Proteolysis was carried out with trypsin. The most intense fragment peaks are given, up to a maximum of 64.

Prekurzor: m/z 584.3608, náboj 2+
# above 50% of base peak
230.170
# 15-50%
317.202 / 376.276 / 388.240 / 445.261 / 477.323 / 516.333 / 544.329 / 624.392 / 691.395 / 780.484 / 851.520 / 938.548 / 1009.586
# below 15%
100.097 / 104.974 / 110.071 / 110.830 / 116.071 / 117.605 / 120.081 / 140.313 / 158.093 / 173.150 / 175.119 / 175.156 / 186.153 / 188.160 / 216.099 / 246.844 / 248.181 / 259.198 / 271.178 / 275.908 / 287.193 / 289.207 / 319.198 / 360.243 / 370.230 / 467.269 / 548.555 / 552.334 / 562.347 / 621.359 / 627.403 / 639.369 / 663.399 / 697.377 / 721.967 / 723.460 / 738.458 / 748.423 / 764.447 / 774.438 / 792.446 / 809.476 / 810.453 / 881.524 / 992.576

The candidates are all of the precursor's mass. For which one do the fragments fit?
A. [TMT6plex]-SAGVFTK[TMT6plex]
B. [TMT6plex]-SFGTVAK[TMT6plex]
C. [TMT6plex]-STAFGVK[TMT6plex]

Answer: A
Counting the matched b and y ions gives 12 for A, 4 for B and 4 for C.

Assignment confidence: 0.99
Peak labels:
y1 376.28
y2 477.32
y3 624.39
y4 723.46
y5 780.48
y6 851.52
b1 317.20
b2 388.24
b3 445.26
b4 544.33
b5 691.40
b6 792.45
b2-H2O 370.23
b6-H2O 774.44
a1 289.21
a2 360.24
a4 516.33
a5 663.40
a6 764.45
immonium F 120.08
cleaved tag 230.17